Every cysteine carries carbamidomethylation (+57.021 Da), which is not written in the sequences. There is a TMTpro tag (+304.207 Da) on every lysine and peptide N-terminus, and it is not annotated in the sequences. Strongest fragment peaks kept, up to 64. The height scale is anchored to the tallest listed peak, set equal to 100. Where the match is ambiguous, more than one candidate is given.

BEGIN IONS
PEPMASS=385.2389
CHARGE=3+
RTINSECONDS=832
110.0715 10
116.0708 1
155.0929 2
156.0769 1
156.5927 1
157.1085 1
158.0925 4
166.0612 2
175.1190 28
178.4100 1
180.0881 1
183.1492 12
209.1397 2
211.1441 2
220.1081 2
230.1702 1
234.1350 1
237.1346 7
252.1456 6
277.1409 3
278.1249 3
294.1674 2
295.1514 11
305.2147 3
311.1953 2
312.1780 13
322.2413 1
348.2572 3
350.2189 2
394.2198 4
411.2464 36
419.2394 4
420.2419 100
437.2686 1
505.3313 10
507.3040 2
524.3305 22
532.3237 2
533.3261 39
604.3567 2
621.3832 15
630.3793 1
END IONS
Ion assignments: 110.07 imm H, 156.59 y2 2+, 157.11 y1-H2O, 158.09 y1-NH3, 175.12 y1, 183.15 internal IP-CO, 209.14 internal VH-CO, 211.14 internal IP, 237.13 internal VH, 294.17 y2-H2O, 295.15 y2-NH3, 305.21 intact tag, 311.20 y5 2+, 312.18 y2, 350.22 internal IVH, 394.22 y3-NH3, 411.25 y3, 420.24 b1, 505.33 a2, 507.30 y4-NH3, 524.33 y4, 533.33 b2, 604.36 y5-NH3, 621.38 y5, 630.38 b3
Peptide candidates:
  DIPIVHR (0.99)
Modified residues: only the fixed ones; Theoretical neutral mass: 1152.6940 Da; Error: +0.8 ppm; Share of listed intensity explained: 90%; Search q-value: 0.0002; Protein match: Signal peptidase complex catalytic subunit SEC11C (SEC11C, Q9BY50); Residues the ladder does not order: none

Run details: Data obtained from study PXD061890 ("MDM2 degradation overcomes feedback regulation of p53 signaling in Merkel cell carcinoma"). The sample material stems from Homo sapiens. Proteins were subjected to digestion with trypsin. Acquired on Orbitrap Fusion Lumos with HCD.